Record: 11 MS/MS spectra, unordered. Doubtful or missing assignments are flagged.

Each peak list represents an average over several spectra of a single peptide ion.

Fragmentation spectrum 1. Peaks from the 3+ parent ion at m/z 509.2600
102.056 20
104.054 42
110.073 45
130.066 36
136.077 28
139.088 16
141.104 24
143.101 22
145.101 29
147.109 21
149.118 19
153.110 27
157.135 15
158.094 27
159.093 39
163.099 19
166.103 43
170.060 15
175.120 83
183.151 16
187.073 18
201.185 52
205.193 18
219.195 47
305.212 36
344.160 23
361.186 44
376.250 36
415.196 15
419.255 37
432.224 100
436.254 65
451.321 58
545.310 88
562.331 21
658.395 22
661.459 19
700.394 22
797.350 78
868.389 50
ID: [iTRAQ8plex]-MMDDALLAGER (0.99)
Marked peaks:
102.056 20 imm(E)
104.054 42 imm(M)
110.073 45 ?
130.066 36 ?
136.077 28 ?
139.088 16 ?
141.104 24 ?
143.101 22 ?
145.101 29 ?
147.109 21 ?
149.118 19 ?
153.110 27 ?
157.135 15 ?
158.094 27 y1-NH3+
159.093 39 ?
163.099 19 ?
166.103 43 ?
170.060 15 ?
175.120 83 y1+
183.151 16 ?
187.073 18 internal DA
201.185 52 ?
205.193 18 ?
219.195 47 ?
305.212 36 cleaved tag
344.160 23 y3-NH3+
361.186 44 y3+
376.250 36 ?
415.196 15 y4-NH3+
419.255 37 ?
432.224 100 y4+
436.254 65 b1+
451.321 58 ?
545.310 88 y5+
562.331 21 ?
658.395 22 y6+
661.459 19 ?
700.394 22 ?
797.350 78 b4+
868.389 50 b5+

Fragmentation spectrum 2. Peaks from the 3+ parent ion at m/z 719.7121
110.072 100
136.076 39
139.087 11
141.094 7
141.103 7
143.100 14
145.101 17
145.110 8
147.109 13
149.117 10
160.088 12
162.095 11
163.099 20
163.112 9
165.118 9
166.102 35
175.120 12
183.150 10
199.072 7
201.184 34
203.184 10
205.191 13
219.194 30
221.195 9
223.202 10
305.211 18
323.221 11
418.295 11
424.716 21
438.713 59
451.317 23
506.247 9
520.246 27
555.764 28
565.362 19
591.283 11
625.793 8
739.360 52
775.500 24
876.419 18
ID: [iTRAQ8plex]-STMDHYAASNPLNK[iTRAQ8plex] (0.99)
Marked peaks:
110.072 100 imm(H)
136.076 39 imm(Y)
139.087 11 ?
141.094 7 ?
141.103 7 ?
143.100 14 ?
145.101 17 ?
145.110 8 ?
147.109 13 ?
149.117 10 ?
160.088 12 ?
162.095 11 ?
163.099 20 ?
163.112 9 ?
165.118 9 ?
166.102 35 ?
175.120 12 ?
183.150 10 ?
199.072 7 ?
201.184 34 ?
203.184 10 ?
205.191 13 ?
219.194 30 ?
221.195 9 ?
223.202 10 ?
305.211 18 cleaved tag
323.221 11 ?
418.295 11 ?
424.716 21 ?
438.713 59 b5++
451.317 23 y1+
506.247 9 ?
520.246 27 b6++
555.764 28 b7++
565.362 19 y2+
591.283 11 b8++
625.793 8 b9-H2O++
739.360 52 b4+
775.500 24 y4+
876.419 18 b5+

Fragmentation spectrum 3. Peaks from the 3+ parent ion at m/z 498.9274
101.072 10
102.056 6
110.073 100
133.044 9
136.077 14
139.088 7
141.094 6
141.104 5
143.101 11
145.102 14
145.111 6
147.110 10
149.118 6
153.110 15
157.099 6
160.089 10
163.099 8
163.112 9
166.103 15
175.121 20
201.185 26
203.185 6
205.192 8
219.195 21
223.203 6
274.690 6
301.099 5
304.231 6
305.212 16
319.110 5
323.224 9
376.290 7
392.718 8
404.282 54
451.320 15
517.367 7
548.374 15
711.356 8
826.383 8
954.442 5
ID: [iTRAQ8plex]-VHQDMELYR (0.99)
Marked peaks:
101.072 10 imm(Q)
102.056 6 imm(E)
110.073 100 imm(H)
133.044 9 ?
136.077 14 imm(Y)
139.088 7 ?
141.094 6 ?
141.104 5 ?
143.101 11 ?
145.102 14 ?
145.111 6 ?
147.110 10 ?
149.118 6 ?
153.110 15 ?
157.099 6 ?
160.089 10 ?
163.099 8 ?
163.112 9 ?
166.103 15 ?
175.121 20 y1+
201.185 26 ?
203.185 6 ?
205.192 8 ?
219.195 21 ?
223.203 6 ?
274.690 6 ?
301.099 5 ?
304.231 6 ?
305.212 16 cleaved tag
319.110 5 ?
323.224 9 ?
376.290 7 a1+
392.718 8 b4++
404.282 54 b1+
451.320 15 ?
517.367 7 ?
548.374 15 ?
711.356 8 y5+
826.383 8 y6+
954.442 5 y7+

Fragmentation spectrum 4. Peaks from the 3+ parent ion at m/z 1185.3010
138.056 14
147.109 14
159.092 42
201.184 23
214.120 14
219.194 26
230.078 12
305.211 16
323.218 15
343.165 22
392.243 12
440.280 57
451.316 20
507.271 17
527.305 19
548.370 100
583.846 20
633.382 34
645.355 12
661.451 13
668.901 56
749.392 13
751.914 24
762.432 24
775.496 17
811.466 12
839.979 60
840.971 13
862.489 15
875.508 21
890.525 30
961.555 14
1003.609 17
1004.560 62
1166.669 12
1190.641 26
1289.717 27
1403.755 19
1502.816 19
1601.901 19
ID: [iTRAQ8plex]-SLEQIEWVNVVGEFEDSTALIN[Deamidated]NLPK[iTRAQ8plex] (0.95)
Marked peaks:
138.056 14 ?
147.109 14 ?
159.092 42 imm(W)
201.184 23 ?
214.120 14 internal VN
219.194 26 ?
230.078 12 internal N[Deamidated]N
305.211 16 cleaved tag
323.218 15 ?
343.165 22 internal IN[Deamidated]N
392.243 12 b1+
440.280 57 ?
451.316 20 y1+
507.271 17 ?
527.305 19 ?
548.370 100 y2+
583.846 20 ?
633.382 34 ?
645.355 12 ?
661.451 13 y3+
668.901 56 ?
749.392 13 ?
751.914 24 ?
762.432 24 b4+
775.496 17 y4+
811.466 12 ?
839.979 60 ?
840.971 13 ?
862.489 15 ?
875.508 21 b5+
890.525 30 y5+
961.555 14 ?
1003.609 17 y6+
1004.560 62 b6+
1166.669 12 ?
1190.641 26 b7+
1289.717 27 b8+
1403.755 19 b9+
1502.816 19 b10+
1601.901 19 b11+

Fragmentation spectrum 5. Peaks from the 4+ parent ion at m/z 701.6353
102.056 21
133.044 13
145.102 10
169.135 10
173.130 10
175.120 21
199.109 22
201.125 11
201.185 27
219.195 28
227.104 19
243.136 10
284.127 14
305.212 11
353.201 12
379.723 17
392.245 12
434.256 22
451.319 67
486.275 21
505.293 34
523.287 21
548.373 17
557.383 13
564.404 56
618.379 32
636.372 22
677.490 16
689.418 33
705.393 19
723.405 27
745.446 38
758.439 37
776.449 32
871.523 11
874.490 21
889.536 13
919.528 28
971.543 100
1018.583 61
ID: [iTRAQ8plex]-SMISPVVC[Carbamidomethyl]SNIDDFSGLIIK[iTRAQ8plex] (0.90)
Marked peaks:
102.056 21 ?
133.044 13 imm(C(cam))
145.102 10 ?
169.135 10 ?
173.130 10 ?
175.120 21 ?
199.109 22 ?
201.125 11 ?
201.185 27 ?
219.195 28 ?
227.104 19 ?
243.136 10 ?
284.127 14 ?
305.212 11 cleaved tag
353.201 12 ?
379.723 17 ?
392.245 12 b1+
434.256 22 ?
451.319 67 y1+
486.275 21 ?
505.293 34 ?
523.287 21 b2+
548.373 17 ?
557.383 13 ?
564.404 56 y2+
618.379 32 ?
636.372 22 b3+
677.490 16 y3+
689.418 33 ?
705.393 19 b4-H2O+
723.405 27 b4+
745.446 38 ?
758.439 37 ?
776.449 32 ?
871.523 11 ?
874.490 21 ?
889.536 13 ?
919.528 28 b6+
971.543 100 ?
1018.583 61 ?

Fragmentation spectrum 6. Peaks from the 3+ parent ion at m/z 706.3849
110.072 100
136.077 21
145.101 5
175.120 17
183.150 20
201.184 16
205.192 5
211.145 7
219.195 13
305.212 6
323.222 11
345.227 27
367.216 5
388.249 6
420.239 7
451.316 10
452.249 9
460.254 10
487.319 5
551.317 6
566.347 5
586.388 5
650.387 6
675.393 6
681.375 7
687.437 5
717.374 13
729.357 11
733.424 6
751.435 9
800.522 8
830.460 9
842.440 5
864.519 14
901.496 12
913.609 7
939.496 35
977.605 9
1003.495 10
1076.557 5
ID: [iTRAQ8plex]-M[Oxidation]VVTLIHPIAM[Oxidation]DDGLR (0.99)
Marked peaks:
110.072 100 imm(H)
136.077 21 ?
145.101 5 ?
175.120 17 y1+
183.150 20 internal PI-CO
201.184 16 ?
205.192 5 ?
211.145 7 internal PI
219.195 13 ?
305.212 6 cleaved tag
323.222 11 ?
345.227 27 y3+
367.216 5 ?
388.249 6 ?
420.239 7 ?
451.316 10 ?
452.249 9 b1+
460.254 10 y4+
487.319 5 b2-CH4SO+
551.317 6 b2+
566.347 5 ?
586.388 5 b3-CH4SO+
650.387 6 b3+
675.393 6 ?
681.375 7 ?
687.437 5 b4-CH4SO+
717.374 13 ?
729.357 11 y7-CH4SO+
733.424 6 b4-H2O+
751.435 9 b4+
800.522 8 b5-CH4SO+
830.460 9 ?
842.440 5 y8-CH4SO+
864.519 14 b5+
901.496 12 ?
913.609 7 b6-CH4SO+
939.496 35 y9-CH4SO+
977.605 9 b6+
1003.495 10 y9+
1076.557 5 y10-CH4SO+

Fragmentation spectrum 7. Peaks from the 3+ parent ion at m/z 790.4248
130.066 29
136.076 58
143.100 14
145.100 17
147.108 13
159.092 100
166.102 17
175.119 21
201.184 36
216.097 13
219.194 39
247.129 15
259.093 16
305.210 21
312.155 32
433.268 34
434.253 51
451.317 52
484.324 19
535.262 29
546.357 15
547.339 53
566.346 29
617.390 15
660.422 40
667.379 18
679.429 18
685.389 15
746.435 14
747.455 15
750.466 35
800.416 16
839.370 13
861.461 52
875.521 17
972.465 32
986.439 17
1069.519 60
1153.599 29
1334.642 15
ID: [iTRAQ8plex]-QLAEDPFNN[Deamidated]WVALN[Deamidated]K[iTRAQ8plex] (0.65); alternatively [iTRAQ8plex]-QLAEDPFN[Deamidated]NWVALN[Deamidated]K[iTRAQ8plex] (0.35)
These differ only in where the modification sits.
Marked peaks for the leading candidate:
130.066 29 ?
136.076 58 ?
143.100 14 ?
145.100 17 ?
147.108 13 ?
159.092 100 imm(W)
166.102 17 ?
175.119 21 ?
201.184 36 ?
216.097 13 ?
219.194 39 ?
247.129 15 ?
259.093 16 ?
305.210 21 cleaved tag
312.155 32 ?
433.268 34 b1+
434.253 51 ?
451.317 52 y1+
484.324 19 ?
535.262 29 ?
546.357 15 b2+
547.339 53 ?
566.346 29 y2+
617.390 15 b3+
660.422 40 ?
667.379 18 ?
679.429 18 y3+
685.389 15 ?
746.435 14 b4+
747.455 15 ?
750.466 35 y4+
800.416 16 ?
839.370 13 ?
861.461 52 b5+
875.521 17 ?
972.465 32 ?
986.439 17 ?
1069.519 60 ?
1153.599 29 ?
1334.642 15 b9+

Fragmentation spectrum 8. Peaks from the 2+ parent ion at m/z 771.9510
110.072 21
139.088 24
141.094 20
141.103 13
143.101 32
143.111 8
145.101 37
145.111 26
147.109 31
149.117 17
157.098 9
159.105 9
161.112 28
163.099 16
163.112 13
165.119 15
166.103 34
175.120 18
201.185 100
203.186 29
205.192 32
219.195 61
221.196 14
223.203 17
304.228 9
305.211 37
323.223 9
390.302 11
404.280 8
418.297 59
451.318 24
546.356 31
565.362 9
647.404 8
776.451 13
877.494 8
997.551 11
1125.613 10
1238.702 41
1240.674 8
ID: [iTRAQ8plex]-LQTETTNK[iTRAQ8plex] (0.99)
Marked peaks:
110.072 21 ?
139.088 24 ?
141.094 20 ?
141.103 13 ?
143.101 32 ?
143.111 8 ?
145.101 37 ?
145.111 26 ?
147.109 31 ?
149.117 17 ?
157.098 9 ?
159.105 9 ?
161.112 28 ?
163.099 16 ?
163.112 13 ?
165.119 15 ?
166.103 34 ?
175.120 18 ?
201.185 100 ?
203.186 29 ?
205.192 32 ?
219.195 61 ?
221.196 14 ?
223.203 17 ?
304.228 9 ?
305.211 37 cleaved tag
323.223 9 ?
390.302 11 a1+
404.280 8 ?
418.297 59 b1+
451.318 24 y1+
546.356 31 b2+
565.362 9 y2+
647.404 8 b3+
776.451 13 b4+
877.494 8 b5+
997.551 11 y6+
1125.613 10 y7+
1238.702 41 ?
1240.674 8 ?

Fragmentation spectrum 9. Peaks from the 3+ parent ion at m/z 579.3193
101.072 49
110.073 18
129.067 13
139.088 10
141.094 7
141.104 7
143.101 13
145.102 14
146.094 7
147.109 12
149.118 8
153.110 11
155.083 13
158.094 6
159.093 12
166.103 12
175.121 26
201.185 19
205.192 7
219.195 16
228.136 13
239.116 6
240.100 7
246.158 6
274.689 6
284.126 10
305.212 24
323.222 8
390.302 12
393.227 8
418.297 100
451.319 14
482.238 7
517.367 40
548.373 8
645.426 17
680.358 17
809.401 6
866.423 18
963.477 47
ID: [iTRAQ8plex]-IVQQPGETWFAR (0.99)
Marked peaks:
101.072 49 imm(Q)
110.073 18 ?
129.067 13 ?
139.088 10 ?
141.094 7 ?
141.104 7 ?
143.101 13 ?
145.102 14 ?
146.094 7 ?
147.109 12 ?
149.118 8 ?
153.110 11 ?
155.083 13 internal PG
158.094 6 y1-NH3+
159.093 12 imm(W)
166.103 12 ?
175.121 26 y1+
201.185 19 ?
205.192 7 ?
219.195 16 ?
228.136 13 internal VQ
239.116 6 ?
240.100 7 ?
246.158 6 y2+
274.689 6 ?
284.126 10 internal PGE
305.212 24 cleaved tag
323.222 8 ?
390.302 12 a1+
393.227 8 y3+
418.297 100 b1+
451.319 14 ?
482.238 7 y8++
517.367 40 b2+
548.373 8 ?
645.426 17 b3+
680.358 17 y5+
809.401 6 y6+
866.423 18 y7+
963.477 47 y8+

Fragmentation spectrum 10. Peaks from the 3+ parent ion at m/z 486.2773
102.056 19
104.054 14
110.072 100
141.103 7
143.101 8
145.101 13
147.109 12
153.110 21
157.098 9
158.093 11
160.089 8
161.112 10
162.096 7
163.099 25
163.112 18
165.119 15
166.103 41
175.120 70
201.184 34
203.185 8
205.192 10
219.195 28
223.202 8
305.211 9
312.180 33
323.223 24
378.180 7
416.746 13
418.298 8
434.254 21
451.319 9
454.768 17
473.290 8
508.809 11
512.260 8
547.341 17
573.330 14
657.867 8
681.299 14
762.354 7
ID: [iTRAQ8plex]-LREELAEHR (0.98)
Marked peaks:
102.056 19 imm(E)
104.054 14 ?
110.072 100 imm(H)
141.103 7 ?
143.101 8 ?
145.101 13 ?
147.109 12 ?
153.110 21 ?
157.098 9 ?
158.093 11 y1-NH3+
160.089 8 ?
161.112 10 ?
162.096 7 ?
163.099 25 ?
163.112 18 ?
165.119 15 ?
166.103 41 ?
175.120 70 y1+
201.184 34 ?
203.185 8 ?
205.192 10 ?
219.195 28 ?
223.202 8 ?
305.211 9 cleaved tag
312.180 33 y2+
323.223 24 ?
378.180 7 ?
416.746 13 b4++
418.298 8 b1+
434.254 21 ?
451.319 9 ?
454.768 17 ?
473.290 8 b5++
508.809 11 b6++
512.260 8 y4+
547.341 17 ?
573.330 14 b7++
657.867 8 ?
681.299 14 ?
762.354 7 ?

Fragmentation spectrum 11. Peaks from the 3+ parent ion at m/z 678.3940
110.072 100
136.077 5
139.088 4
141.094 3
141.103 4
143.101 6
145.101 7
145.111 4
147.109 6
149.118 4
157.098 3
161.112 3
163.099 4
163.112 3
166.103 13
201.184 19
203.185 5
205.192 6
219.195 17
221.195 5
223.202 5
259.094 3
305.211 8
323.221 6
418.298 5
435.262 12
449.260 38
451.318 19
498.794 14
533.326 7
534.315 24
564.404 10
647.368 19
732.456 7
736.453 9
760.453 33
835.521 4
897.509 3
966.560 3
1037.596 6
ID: [iTRAQ8plex]-LDNLHVAMVGDLK[iTRAQ8plex] (0.99)
Marked peaks:
110.072 100 imm(H)
136.077 5 ?
139.088 4 ?
141.094 3 ?
141.103 4 ?
143.101 6 ?
145.101 7 ?
145.111 4 ?
147.109 6 ?
149.118 4 ?
157.098 3 internal VG
161.112 3 ?
163.099 4 ?
163.112 3 ?
166.103 13 ?
201.184 19 ?
203.185 5 ?
205.192 6 ?
219.195 17 ?
221.195 5 ?
223.202 5 ?
259.094 3 ?
305.211 8 cleaved tag
323.221 6 ?
418.298 5 b1+
435.262 12 ?
449.260 38 b5++
451.318 19 y1+
498.794 14 b6++
533.326 7 b2+
534.315 24 b7++
564.404 10 y2+
647.368 19 b3+
732.456 7 a4+
736.453 9 y4+
760.453 33 b4+
835.521 4 y5+
897.509 3 b5+
966.560 3 y6+
1037.596 6 y7+

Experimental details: Sample organism: Escherichia coli. Fragmentation was carried out by HCD.